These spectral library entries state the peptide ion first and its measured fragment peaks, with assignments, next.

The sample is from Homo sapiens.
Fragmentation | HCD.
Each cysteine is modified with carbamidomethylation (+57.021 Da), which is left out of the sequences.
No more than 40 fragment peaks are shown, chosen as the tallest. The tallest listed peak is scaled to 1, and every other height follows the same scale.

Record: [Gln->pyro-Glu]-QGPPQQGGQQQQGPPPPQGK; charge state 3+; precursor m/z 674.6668
(905.486,0.17) <y9>;(888.459,0.29) <y9-17>;(777.425,0.92) <y8>;(720.405,0.89) <y7>;(693.332,0.12);(676.306,0.25) <b7>
(627.286,0.09);(623.352,1.00) <y6>;(619.284,0.28) <b6>;(610.260,0.11);(526.299,0.87) <y5>;(499.227,0.10)
(491.226,0.40) <b5>;(482.199,0.14);(451.231,0.17) <int PPQQ>;(429.247,0.28) <y4>;(380.193,0.44) <int GPPQ>;(371.169,0.14) <int QQGG>
(363.167,0.21) <b4>;(360.707,0.32) <y7^2>;(354.142,0.11);(335.172,0.28) <a4>;(323.172,0.46) <int PPQ>;(266.114,0.66) <b3>
(257.125,0.19) <int QQ>;(244.130,0.11);(240.098,0.23);(239.114,0.11);(226.119,0.25) <int PQ>;(212.140,0.11)
(209.464,0.23);(204.135,0.14) <y2>;(195.113,0.16) <int PP>;(155.082,0.20) <int GP>;(129.103,0.12) <y1-18>;(129.066,0.09)
(127.087,0.22) <int GP-28>;(126.055,0.13);(110.072,0.12);(101.071,0.27) <imm Q>
Confidence in the match: very strong, 99%

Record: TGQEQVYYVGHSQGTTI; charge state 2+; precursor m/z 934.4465
(1324.649,0.24) <y12>;(1225.578,0.46) <y11>;(1062.525,0.40) <y10>;(899.457,0.29) <y9>;(806.382,0.20) <b7>;(800.391,0.64) <y8>
(743.372,0.39) <y7>;(709.441,0.18);(707.322,0.17);(651.289,0.19);(643.307,0.28) <b6>;(620.288,0.20)
(598.286,0.19);(592.287,0.25);(568.250,0.23);(550.240,0.17);(544.234,0.30) <b5>;(527.214,0.19) <b5-17>
(526.230,0.21) <b5-18>;(457.217,0.20) <int YVGH>;(433.206,0.23);(416.178,0.57) <b4>;(410.180,0.20) <int GHSQ>;(398.170,0.21) <b4-18>
(386.166,0.24) <int QEQ>;(369.140,0.24);(315.130,0.24) <int GQE>;(298.103,0.28);(294.157,0.20) <int VGH>;(287.135,1.00) <b3>
(282.121,0.20) <int GHS>;(258.109,0.72) <int QE>;(242.114,0.19);(241.082,0.28);(240.099,0.29) <int QE-18>;(233.149,0.49) <y2>
(186.087,0.27) <int GQ>;(176.103,0.30);(159.076,0.38) <b2>;(136.076,0.23) <imm Y>
Confidence in the match: very strong, 99%